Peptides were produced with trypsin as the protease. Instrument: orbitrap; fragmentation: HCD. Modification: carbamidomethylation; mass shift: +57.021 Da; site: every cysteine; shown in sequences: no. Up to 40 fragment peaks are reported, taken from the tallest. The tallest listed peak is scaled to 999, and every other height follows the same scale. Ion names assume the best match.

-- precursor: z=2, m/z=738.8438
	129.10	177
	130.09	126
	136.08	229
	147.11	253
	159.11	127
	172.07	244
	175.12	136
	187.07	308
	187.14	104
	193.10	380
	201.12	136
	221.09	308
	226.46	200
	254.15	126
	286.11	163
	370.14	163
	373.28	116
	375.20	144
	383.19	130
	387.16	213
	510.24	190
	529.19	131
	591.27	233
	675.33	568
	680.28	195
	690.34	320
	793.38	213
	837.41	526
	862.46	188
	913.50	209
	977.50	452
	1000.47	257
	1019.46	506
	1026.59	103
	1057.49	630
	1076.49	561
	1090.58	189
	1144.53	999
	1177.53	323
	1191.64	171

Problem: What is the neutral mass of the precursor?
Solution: Applying (m/z − 1.00728) × 2 yields 1475.673 Da.

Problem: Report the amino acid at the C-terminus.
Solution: Arginine (R).

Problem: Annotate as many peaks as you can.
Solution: y1 = 175.12 | b2 = 187.07 | b4-H2O = 383.19 | y8++ = 510.24 | y5 = 680.28 | y6 = 793.38 | y8 = 1019.46 | y9 = 1076.49 | y10 = 1177.53

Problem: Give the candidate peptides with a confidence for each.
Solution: EGITGPELMDQMR - 99%
Likely interfering peptide: GYISGYFVTDAER, charge 2, m/z 739.35; its peaks: b2 = 221.09 | y3 = 375.20 | y5 = 591.27 | y6 = 690.34 | y7 = 837.41 | y8 = 1000.47 | y9 = 1057.49 | y10 = 1144.53